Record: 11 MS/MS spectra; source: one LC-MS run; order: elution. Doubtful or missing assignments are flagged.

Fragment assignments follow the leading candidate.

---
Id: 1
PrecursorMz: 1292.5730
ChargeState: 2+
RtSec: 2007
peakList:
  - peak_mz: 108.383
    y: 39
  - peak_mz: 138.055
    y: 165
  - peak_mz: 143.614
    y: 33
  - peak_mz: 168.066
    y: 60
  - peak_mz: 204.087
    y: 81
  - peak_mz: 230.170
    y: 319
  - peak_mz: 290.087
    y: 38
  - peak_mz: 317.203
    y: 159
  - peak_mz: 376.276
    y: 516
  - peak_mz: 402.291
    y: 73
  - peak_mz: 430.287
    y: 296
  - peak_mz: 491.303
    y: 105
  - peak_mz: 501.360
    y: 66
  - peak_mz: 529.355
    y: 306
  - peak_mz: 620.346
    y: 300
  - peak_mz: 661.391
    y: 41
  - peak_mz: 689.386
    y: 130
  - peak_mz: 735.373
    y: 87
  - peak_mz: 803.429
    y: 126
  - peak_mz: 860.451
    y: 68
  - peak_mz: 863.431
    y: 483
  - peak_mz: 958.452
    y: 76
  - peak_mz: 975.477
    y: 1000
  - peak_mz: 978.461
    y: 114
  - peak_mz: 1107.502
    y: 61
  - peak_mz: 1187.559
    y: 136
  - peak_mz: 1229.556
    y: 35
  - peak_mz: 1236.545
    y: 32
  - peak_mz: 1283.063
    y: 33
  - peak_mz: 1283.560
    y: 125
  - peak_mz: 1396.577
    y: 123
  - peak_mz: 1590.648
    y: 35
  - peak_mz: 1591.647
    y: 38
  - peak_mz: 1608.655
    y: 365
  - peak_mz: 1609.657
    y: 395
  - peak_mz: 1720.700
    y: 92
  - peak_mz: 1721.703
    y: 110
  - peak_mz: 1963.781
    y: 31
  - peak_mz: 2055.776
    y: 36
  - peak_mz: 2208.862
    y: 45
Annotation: 376.276 = y1 +K[TMT6plex], 491.303 = y2 +D, 620.346 = y3 +E, 735.373 = y4 +D, 863.431 = y6 +GA, 978.461 = y7 +D, 1107.502 = y8 +E, 1236.545 = y9 +E, 1396.577 = y10 +C[Carbamidomethyl], 1608.655 = y12 +PD, 317.203 = b1 +[TMT6plex]-S, 430.287 = b2 +L, 529.355 = b3 +V, 689.386 = b4 +C[Carbamidomethyl], 803.429 = b5 +N, 860.451 = b6 +G, 975.477 = b7 +D, 1187.559 = b9 +PD, 1720.700 = b13, 1963.781 = b16 +GAD, 1590.648 = y12-H2O, 958.452 = b7-NH3, 402.291 = a2, 501.360 = a3, 661.391 = a4, 1283.063 = prec-H2O^2, 1283.560 = prec-NH3^2, 230.170 = intact tag, 1591.647 = y12-H2O iso1, 1609.657 = y12 iso1, 1721.703 = b13 iso1
Sequences that fit:
* [TMT6plex]-SLVC[Carbamidomethyl]NGDPDC[Carbamidomethyl]EEDGADEDK[TMT6plex] as its M+1 isotope (prob. 99%)
Bond coverage: 16 of 18 | Precursor neutral mass: 2583.131 Da (M+1 peak)

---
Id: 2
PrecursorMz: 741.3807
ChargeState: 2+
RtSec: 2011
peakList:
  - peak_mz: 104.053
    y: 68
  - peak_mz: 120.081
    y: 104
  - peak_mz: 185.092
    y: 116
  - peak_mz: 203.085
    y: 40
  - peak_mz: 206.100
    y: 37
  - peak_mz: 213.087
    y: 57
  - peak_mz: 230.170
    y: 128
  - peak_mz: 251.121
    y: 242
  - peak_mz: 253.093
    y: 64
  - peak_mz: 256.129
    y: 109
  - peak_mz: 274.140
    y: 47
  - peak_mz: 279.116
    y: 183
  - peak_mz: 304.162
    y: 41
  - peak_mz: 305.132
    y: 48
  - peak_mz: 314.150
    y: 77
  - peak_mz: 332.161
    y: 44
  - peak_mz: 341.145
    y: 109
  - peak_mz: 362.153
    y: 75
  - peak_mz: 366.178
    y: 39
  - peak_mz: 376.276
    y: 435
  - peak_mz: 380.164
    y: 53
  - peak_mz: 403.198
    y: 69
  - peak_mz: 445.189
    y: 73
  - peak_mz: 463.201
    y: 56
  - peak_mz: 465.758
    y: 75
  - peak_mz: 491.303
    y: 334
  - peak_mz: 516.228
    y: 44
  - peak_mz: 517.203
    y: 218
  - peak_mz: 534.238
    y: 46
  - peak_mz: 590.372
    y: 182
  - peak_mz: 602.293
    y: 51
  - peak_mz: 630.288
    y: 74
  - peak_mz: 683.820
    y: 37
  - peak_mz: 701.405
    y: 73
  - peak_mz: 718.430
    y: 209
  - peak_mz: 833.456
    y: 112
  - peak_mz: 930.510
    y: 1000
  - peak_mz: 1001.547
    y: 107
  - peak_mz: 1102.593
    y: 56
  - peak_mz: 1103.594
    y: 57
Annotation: 376.276 = y1 +K[TMT6plex], 491.303 = y2 +D, 590.372 = y3 +V, 718.430 = y4 +Q, 833.456 = y5 +D, 930.510 = y6 +P, 465.758 = y6^2, 1001.547 = y7 +A, 1102.593 = y8 +T, 279.116 = b2 +MF, 380.164 = b3 +T, 701.405 = y4-NH3, 362.153 = b3-H2O, 463.201 = b4-H2O, 534.238 = b5-H2O, 251.121 = a2, 185.092 = internal PD-CO, 213.087 = internal PD, 256.129 = internal TTA-H2O, 274.140 = internal TTA, 341.145 = internal PDQ, 104.053 = immonium M, 120.081 = immonium F, 230.170 = intact tag, 1103.594 = y8 iso1
Sequences that fit:
* MFTTAPDQVDK[TMT6plex] (prob. 99%)
Bond coverage: 9 of 10 | Precursor neutral mass: 1480.747 Da

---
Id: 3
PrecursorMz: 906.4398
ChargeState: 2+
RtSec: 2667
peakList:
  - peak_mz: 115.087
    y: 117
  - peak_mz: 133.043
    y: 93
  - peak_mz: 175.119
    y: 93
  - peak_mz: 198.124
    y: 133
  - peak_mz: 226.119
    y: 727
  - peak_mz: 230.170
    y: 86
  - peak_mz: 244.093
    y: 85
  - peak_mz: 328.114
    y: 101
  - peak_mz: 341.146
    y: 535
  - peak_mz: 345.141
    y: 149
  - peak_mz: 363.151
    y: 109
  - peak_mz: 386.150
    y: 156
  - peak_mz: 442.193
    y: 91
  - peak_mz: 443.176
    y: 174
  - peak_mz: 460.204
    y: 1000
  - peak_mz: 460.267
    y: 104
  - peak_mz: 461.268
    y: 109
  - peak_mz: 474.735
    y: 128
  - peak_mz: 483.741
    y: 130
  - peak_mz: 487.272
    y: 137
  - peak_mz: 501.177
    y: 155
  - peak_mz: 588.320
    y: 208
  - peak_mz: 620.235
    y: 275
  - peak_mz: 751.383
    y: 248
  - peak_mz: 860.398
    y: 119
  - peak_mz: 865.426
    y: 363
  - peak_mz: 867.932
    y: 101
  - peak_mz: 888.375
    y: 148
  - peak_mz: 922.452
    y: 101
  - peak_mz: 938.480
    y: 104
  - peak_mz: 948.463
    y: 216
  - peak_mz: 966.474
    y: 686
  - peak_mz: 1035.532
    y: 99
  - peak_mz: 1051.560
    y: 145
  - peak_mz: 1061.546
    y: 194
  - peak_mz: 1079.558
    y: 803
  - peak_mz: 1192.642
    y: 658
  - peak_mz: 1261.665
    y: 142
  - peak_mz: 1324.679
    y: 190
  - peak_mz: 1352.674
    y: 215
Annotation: 363.151 = y3 +QDT, 460.204 = y4 +P, 620.235 = y5 +C[Carbamidomethyl], 487.272 = b2 +[TMT6plex]-EQ, 588.320 = b3 +T, 751.383 = b4 +Y, 865.426 = b5 +N, 966.474 = b6 +T, 1079.558 = b7 +L, 1192.642 = b8 +L, 1352.674 = b9 +C[Carbamidomethyl], 345.141 = y3-H2O, 442.193 = y4-H2O, 443.176 = y4-NH3, 948.463 = b6-H2O, 1061.546 = b7-H2O, 938.480 = a6, 1051.560 = a7, 1324.679 = a9, 198.124 = internal PQ-CO, 226.119 = internal PQ, 244.093 = internal QD, 341.146 = internal PQD, 386.150 = internal C[Carbamidomethyl]PQ, 501.177 = internal C[Carbamidomethyl]PQD, 133.043 = immonium C(cam), 230.170 = intact tag
Sequences that fit:
* [TMT6plex]-EQTYNTLLC[Carbamidomethyl]PQDT (prob. 99%)
Bond coverage: 9 of 12 | Precursor neutral mass: 1810.865 Da | Cleavage: one end was not made by the enzyme

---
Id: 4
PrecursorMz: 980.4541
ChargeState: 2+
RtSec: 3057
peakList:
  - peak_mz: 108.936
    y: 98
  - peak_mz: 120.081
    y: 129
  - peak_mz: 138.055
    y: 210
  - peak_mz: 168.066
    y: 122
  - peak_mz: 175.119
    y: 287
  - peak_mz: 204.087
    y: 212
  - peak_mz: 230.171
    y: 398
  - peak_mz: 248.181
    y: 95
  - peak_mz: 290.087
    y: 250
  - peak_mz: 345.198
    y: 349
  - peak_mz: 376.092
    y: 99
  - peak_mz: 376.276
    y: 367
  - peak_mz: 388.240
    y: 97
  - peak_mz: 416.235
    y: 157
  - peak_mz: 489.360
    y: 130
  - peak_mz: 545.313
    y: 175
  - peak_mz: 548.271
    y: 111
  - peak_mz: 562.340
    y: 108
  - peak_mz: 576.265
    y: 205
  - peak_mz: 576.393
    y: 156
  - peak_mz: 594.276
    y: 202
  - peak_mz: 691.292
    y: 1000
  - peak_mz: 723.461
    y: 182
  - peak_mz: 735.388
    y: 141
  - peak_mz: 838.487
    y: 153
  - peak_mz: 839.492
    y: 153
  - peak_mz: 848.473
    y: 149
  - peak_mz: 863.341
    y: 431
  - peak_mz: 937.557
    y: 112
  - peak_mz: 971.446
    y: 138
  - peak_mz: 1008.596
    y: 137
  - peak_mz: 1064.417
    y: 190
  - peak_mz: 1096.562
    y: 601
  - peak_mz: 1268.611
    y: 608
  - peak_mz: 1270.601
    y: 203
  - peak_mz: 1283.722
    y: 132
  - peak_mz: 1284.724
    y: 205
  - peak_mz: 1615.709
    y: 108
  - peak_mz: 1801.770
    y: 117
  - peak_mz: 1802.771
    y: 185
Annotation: 175.119 = y1 +R, 1096.562 = y10, 1268.611 = y12 +GD, 345.198 = b1 +[TMT6plex]-D, 416.235 = b2 +A, 576.265 = b3 +C[Carbamidomethyl], 691.292 = b4 +D, 863.341 = b6 +GD, 1064.417 = b9 +SGG, 388.240 = a2, 548.271 = a3, 971.446 = prec-NH3^2, 120.081 = immonium F, 230.171 = intact tag
Sequences that fit:
* [TMT6plex]-DAC[Carbamidomethyl]DGDSGGPMVVFFR as its M+1 isotope (prob. 90%)
Bond coverage: 7 of 15 | Precursor neutral mass: 1958.894 Da (M+1 peak)

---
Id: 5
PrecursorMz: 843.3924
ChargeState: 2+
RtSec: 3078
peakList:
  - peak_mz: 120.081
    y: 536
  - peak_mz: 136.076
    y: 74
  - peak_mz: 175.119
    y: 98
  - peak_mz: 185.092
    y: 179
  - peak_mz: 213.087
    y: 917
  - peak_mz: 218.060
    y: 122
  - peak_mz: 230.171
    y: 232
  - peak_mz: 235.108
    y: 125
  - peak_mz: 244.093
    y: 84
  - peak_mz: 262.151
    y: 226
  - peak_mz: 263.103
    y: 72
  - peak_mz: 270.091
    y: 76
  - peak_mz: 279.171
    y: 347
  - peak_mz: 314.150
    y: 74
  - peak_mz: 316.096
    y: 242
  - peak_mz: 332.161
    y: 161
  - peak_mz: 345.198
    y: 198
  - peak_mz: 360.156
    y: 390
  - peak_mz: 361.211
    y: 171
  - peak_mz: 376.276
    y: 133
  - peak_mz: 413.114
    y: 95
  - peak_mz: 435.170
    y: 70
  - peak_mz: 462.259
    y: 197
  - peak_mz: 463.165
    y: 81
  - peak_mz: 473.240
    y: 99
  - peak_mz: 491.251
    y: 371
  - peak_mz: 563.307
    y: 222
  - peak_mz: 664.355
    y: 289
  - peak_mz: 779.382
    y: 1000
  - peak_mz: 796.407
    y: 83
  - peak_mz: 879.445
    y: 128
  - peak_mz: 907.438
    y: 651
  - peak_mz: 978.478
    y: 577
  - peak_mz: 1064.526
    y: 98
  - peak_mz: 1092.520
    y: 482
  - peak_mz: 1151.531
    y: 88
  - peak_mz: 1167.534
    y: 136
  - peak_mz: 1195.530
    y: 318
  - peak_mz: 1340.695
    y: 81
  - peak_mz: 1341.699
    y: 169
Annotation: 279.171 = y2 +FL, 491.251 = y4 +PD, 361.211 = b1 +[TMT6plex]-M, 462.259 = b2 +T, 563.307 = b3 +T, 664.355 = b4 +T, 779.382 = b5 +D, 907.438 = b6 +Q, 978.478 = b7 +A, 1092.520 = b8 +N, 1195.530 = b9 +C, 473.240 = y4-H2O, 879.445 = a6, 1064.526 = a8, 1167.534 = a9, 185.092 = internal PD-CO, 213.087 = internal PD, 218.060 = internal NC, 235.108 = internal DF-CO, 244.093 = internal DQ, 263.103 = internal DF, 316.096 = internal CPD, 360.156 = internal PDF, 463.165 = internal CPDF, 120.081 = immonium F, 230.171 = intact tag
Sequences that fit:
* [TMT6plex]-MTTTDQANCPDFL (prob. 99%)
Bond coverage: 10 of 12 | Precursor neutral mass: 1684.770 Da

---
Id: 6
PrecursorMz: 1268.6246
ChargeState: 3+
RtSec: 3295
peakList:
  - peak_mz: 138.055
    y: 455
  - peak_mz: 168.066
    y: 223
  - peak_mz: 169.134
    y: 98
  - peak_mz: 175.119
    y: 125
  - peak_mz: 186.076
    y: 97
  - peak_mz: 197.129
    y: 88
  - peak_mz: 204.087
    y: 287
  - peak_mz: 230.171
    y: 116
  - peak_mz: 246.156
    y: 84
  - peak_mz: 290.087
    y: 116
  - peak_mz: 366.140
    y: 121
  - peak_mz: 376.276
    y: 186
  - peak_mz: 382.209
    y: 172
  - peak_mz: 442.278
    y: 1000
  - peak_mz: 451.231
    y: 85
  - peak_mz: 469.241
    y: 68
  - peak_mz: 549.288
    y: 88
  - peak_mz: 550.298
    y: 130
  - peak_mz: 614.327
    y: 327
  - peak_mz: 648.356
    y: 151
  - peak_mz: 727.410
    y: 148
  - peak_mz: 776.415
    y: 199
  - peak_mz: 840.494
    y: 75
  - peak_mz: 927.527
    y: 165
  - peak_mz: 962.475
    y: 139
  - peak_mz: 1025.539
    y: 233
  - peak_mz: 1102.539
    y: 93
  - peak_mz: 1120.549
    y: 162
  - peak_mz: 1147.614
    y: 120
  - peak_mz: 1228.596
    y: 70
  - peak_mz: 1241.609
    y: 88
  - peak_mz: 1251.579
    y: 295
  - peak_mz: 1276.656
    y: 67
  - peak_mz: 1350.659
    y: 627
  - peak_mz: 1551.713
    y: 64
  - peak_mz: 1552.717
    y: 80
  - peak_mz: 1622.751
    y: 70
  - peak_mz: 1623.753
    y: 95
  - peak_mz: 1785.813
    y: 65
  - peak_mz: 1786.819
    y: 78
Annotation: 175.119 = y1 +R, 246.156 = y2 +A, 442.278 = y4 +PV, 614.327 = y6 +GD, 727.410 = y7 +I, 840.494 = y8 +L, 927.527 = y9 +S, 1147.614 = y11 +GY, 1276.656 = y12 +E, 1551.713 = y14 +C[Carbamidomethyl]D, 1622.751 = y15 +A, 1785.813 = y16 +Y, 549.288 = b3 +[TMT6plex]-DGF, 648.356 = b4 +V, 776.415 = b5 +Q, 962.475 = b7 +GE, 1120.549 = b9 +GT, 1251.579 = b10 +M, 1350.659 = b11 +V, 1102.539 = b9-H2O, 169.134 = internal VP-CO, 197.129 = internal VP, 382.209 = internal PVGQ, 469.241 = internal PVGQS, 230.171 = intact tag, 1552.717 = y14 iso1, 1623.753 = y15 iso1, 1786.819 = y16 iso1
Sequences that fit:
* [TMT6plex]-DGFVQGEGTMVPVGQSVVYAC[Carbamidomethyl]DEGYSLIGDPVAR as its M+2 isotope (prob. 98%)
Bond coverage: 19 of 33 | Precursor neutral mass: 3802.852 Da (M+2 peak)

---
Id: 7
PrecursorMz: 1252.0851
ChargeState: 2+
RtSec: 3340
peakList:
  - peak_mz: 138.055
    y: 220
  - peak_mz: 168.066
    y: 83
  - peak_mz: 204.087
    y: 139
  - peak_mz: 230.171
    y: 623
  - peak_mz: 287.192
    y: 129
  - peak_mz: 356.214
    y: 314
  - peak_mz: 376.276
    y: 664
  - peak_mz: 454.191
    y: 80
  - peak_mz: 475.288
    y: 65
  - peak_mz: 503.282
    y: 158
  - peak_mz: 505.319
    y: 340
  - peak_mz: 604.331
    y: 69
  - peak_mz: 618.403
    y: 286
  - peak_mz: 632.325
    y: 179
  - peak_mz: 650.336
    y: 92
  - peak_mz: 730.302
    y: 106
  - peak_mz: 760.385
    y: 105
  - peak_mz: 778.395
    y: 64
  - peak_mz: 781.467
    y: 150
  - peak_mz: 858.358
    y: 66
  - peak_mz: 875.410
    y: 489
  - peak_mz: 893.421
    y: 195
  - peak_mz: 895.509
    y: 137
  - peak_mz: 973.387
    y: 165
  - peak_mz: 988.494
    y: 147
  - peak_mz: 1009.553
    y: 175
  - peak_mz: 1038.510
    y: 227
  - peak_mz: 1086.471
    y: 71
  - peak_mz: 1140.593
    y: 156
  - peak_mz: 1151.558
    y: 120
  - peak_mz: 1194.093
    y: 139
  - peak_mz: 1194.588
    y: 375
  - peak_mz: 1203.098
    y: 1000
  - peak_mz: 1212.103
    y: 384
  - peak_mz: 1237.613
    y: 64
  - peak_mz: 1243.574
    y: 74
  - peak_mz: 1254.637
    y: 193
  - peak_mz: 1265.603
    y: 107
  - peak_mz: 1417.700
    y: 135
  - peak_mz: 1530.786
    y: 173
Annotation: 376.276 = y1 +K[TMT6plex], 505.319 = y2 +E, 618.403 = y3 +L, 781.467 = y4 +Y, 895.509 = y5 +N, 1009.553 = y6 +N, 1140.593 = y7 +M, 1254.637 = y8 +N, 1417.700 = y9 +Y, 1530.786 = y10 +L, 287.192 = b1 +[TMT6plex]-G, 454.191 = b2 +S[Phospho], 730.302 = b4 +FE, 858.358 = b5 +Q, 973.387 = b6 +D, 1086.471 = b7 +L, 1237.613 = y8-NH3, 356.214 = b2-H3PO4, 503.282 = b3-H3PO4, 632.325 = b4-H3PO4, 760.385 = b5-H3PO4, 875.410 = b6-H3PO4, 988.494 = b7-H3PO4, 1151.558 = b8-H3PO4, 1265.603 = b9-H3PO4, 1203.098 = prec-H3PO4^2, 1243.574 = prec-NH3^2, 230.171 = intact tag
Sequences that fit:
* [TMT6plex]-GS[Phospho]FEQDLYNMNNYLEK[TMT6plex] (prob. 99%)
Bond coverage: 14 of 15 | Precursor neutral mass: 2502.156 Da

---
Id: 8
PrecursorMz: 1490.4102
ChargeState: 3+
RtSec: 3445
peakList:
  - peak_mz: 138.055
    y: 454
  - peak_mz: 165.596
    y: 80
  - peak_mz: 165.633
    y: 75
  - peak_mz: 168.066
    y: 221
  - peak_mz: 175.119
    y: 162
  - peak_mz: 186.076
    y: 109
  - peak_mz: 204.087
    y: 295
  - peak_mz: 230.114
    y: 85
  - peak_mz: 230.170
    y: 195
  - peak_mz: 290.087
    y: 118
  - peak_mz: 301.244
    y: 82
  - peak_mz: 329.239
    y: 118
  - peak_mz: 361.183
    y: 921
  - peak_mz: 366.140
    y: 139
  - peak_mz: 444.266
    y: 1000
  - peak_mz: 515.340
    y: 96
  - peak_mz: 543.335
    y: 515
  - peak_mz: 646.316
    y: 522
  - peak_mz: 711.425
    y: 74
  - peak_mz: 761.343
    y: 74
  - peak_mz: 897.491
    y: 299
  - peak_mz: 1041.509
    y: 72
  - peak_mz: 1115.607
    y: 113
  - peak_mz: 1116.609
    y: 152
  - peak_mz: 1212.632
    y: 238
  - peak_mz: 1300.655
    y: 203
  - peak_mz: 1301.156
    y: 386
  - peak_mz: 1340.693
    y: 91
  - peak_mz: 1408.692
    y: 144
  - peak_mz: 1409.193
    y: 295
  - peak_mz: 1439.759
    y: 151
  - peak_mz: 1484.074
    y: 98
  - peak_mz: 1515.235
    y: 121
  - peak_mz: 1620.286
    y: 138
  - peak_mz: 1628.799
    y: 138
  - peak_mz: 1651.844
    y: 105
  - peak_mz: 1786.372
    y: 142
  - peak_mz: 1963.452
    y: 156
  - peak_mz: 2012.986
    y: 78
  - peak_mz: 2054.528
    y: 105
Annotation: 175.119 = y1 +R, 361.183 = y3 +GE, 646.316 = y6 +AVD, 761.343 = y7 +D, 1300.655 = y24^2, 1408.692 = y26^2 +TD, 329.239 = b1 +[TMT6plex]-V, 444.266 = b2 +D, 543.335 = b3 +V, 711.425 = b5 +PA, 897.491 = b7 +AD, 1212.632 = b10 +LSD, 1340.693 = b11 +Q, 1439.759 = b12 +V, 1651.844 = b14 +PD, 301.244 = a1, 515.340 = a3, 1484.074 = prec-NH3^3, 230.170 = intact tag, 1301.156 = y24^2 iso1, 1409.193 = y26^2 iso1
Sequences that fit:
* [TMT6plex]-VDVPAADLSDQVPDTDSETRIILQGSPVVQMAEDAVDGER as its M+2 isotope (prob. 30%)
* [TMT6plex]-VDVPAADLSDQVPDTDSETRIILQGSPVVQ[Deamidated]MAEDAVDGER as its M+1 isotope (prob. 30%)
* [TMT6plex]-VDVPAADLSDQVPDTDSETRIILQ[Deamidated]GSPVVQMAEDAVDGER as its M+1 isotope (prob. 30%)
Precursor neutral mass: 4468.209 Da (M+2 peak)

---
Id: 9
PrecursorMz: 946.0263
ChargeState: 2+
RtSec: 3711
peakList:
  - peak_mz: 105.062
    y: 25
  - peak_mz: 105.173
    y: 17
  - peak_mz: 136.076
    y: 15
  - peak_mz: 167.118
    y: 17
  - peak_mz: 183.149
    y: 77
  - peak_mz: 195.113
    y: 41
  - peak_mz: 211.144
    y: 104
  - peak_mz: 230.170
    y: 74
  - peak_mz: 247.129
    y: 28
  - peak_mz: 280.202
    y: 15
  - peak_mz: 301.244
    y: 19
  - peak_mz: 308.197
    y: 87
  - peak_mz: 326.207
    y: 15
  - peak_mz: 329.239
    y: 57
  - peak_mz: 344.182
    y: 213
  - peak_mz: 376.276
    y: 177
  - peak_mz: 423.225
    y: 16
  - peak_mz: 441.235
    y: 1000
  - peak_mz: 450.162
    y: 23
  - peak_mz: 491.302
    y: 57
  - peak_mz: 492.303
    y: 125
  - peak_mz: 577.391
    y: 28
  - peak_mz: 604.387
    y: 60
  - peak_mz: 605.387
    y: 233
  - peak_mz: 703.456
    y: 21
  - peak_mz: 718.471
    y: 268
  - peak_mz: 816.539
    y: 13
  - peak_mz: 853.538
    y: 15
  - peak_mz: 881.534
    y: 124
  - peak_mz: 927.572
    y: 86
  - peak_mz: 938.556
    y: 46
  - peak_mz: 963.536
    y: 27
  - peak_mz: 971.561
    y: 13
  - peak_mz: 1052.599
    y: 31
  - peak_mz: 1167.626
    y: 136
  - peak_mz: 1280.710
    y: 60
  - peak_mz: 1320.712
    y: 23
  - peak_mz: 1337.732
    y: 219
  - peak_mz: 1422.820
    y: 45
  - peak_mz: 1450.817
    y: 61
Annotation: 247.129 = y2 +ID, 344.182 = y3 +P, 441.235 = y4 +P, 329.239 = b1 +[TMT6plex]-V, 492.303 = b2 +Y, 605.387 = b3 +I, 718.471 = b4 +I, 881.534 = b5 +Y, 938.556 = b6 +G, 1052.599 = b7 +N, 1167.626 = b8 +D, 1280.710 = b9 +L, 1337.732 = b10 +G, 1450.817 = b11 +L, 423.225 = y4-H2O, 1320.712 = b10-NH3, 301.244 = a1, 577.391 = a3, 853.538 = a5, 1422.820 = a11, 167.118 = internal PP-CO, 183.149 = internal LP-CO, 195.113 = internal PP, 211.144 = internal LP, 308.197 = internal LPP, 450.162 = internal YGND, 136.076 = immonium Y, 230.170 = intact tag
Sequences that fit:
* [TMT6plex]-VYIIYGNDLGLPPID (prob. 99%)
Bond coverage: 13 of 14 | Precursor neutral mass: 1890.038 Da | Cleavage: one end was not made by the enzyme

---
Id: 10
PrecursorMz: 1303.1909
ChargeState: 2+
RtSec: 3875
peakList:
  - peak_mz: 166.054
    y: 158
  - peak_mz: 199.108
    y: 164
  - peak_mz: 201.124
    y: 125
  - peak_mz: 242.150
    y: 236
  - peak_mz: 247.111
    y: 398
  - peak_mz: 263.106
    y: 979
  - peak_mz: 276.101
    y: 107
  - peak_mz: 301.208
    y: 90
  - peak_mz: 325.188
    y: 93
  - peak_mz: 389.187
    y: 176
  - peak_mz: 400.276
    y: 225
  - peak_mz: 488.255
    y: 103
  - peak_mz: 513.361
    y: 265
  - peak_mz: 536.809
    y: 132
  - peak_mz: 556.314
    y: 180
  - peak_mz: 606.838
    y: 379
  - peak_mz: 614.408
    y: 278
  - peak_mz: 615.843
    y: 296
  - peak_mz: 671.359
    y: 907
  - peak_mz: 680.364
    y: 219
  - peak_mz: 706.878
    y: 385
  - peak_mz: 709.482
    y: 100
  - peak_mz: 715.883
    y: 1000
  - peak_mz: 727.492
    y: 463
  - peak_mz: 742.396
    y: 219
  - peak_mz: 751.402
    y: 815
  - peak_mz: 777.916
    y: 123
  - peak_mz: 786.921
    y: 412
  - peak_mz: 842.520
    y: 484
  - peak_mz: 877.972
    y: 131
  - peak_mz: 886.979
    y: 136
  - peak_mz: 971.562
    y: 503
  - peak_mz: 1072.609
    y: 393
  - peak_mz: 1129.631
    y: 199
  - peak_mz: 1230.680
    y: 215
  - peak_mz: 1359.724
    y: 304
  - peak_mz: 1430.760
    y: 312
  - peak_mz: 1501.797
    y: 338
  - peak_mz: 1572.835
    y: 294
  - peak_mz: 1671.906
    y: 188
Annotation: 247.111 = y2 +PM, 301.208 = b1 +[TMT6plex]-A, 400.276 = b2 +V, 513.361 = b3 +L, 614.408 = b4 +T, 727.492 = b5 +I, 842.520 = b6 +D, 971.562 = b7 +E, 1072.609 = b8 +T, 1129.631 = b9 +G, 1230.680 = b10 +T, 1359.724 = b11 +E, 1430.760 = b12 +A, 1501.797 = b13 +A, 1572.835 = b14 +A, 1671.906 = b15 +V, 709.482 = b5-H2O, 201.124 = internal VT, 242.150 = internal LQ, 276.101 = internal QM[Oxidation], 389.187 = internal LQM[Oxidation], 488.255 = internal VLQM[Oxidation]
Sequences that fit:
* [TMT6plex]-AVLTIDETGTEAAAVTVLQM[Oxidation]VPM (prob. 95%)
Bond coverage: 16 of 22 | Precursor neutral mass: 2604.367 Da | Cleavage: one end was not made by the enzyme

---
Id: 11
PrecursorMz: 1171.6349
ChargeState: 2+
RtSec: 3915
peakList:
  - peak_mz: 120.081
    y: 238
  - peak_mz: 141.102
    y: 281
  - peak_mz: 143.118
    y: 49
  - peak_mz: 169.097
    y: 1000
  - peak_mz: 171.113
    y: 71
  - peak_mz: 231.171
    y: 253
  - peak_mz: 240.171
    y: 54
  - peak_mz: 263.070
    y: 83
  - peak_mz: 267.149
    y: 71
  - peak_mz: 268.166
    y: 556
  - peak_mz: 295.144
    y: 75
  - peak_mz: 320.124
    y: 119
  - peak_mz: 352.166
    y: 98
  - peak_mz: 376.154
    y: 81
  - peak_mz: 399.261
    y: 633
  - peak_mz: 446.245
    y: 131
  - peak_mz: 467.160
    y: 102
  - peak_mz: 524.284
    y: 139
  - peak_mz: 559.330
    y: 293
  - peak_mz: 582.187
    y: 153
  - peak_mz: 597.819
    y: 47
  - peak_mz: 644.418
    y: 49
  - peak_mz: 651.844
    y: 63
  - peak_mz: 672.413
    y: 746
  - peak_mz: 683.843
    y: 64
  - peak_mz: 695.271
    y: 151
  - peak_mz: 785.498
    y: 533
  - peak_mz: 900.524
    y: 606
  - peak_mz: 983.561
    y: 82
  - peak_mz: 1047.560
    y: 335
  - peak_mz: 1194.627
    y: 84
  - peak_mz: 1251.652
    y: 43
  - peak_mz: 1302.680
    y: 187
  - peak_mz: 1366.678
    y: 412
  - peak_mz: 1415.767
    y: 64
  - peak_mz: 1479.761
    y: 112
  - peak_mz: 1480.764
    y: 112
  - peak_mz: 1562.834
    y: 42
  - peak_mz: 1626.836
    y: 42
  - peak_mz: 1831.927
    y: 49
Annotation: 231.171 = y2 +VL, 399.261 = y4 +PA, 446.245 = b2 +[TMT6plex]-SE, 559.330 = b3 +L, 672.413 = b4 +I, 785.498 = b5 +L, 900.524 = b6 +D, 1047.560 = b7 +M[Oxidation], 1194.627 = b8 +F, 1251.652 = b9 +G, 1366.678 = b10 +D, 1479.761 = b11 +I, 1626.836 = b12 +F, 983.561 = b7-CH4SO, 1302.680 = b10-CH4SO, 1415.767 = b11-CH4SO, 1562.834 = b12-CH4SO, 644.418 = a4, 141.102 = internal PA-CO, 143.118 = internal GI-CO, 169.097 = internal PA, 171.113 = internal GI, 263.070 = internal DM[Oxidation], 267.149 = internal FF-CO, 268.166 = internal GIP, 295.144 = internal FF, 320.124 = internal FGD, 352.166 = internal FFG, 376.154 = internal LDM[Oxidation], 467.160 = internal DM[Oxidation]FG, 120.081 = immonium F, 1480.764 = b11 iso1
Sequences that fit:
* [TMT6plex]-SELILDM[Oxidation]FGDIFFGIPAVL (prob. 99%)
Bond coverage: 13 of 18 | Precursor neutral mass: 2341.255 Da | Cleavage: one end was not made by the enzyme

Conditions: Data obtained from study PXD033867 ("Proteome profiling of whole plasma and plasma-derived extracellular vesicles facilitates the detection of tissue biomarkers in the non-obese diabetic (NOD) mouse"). The sample was sourced from Mus musculus. Plasma from pre-diabetic NOD mice (a type 1 diabetes model) was profiled as whole depleted plasma and as plasma-derived extracellular vesicle fractions. The aim was to test whether parallel analysis increases proteome depth and helps find tissue-enriched proteins. Sample conditions: strain: NOD; fraction: HiRIEF fraction 01. Proteins were cut into peptides with trypsin. Spectra were recorded on Q Exactive HF using HCD fragmentation.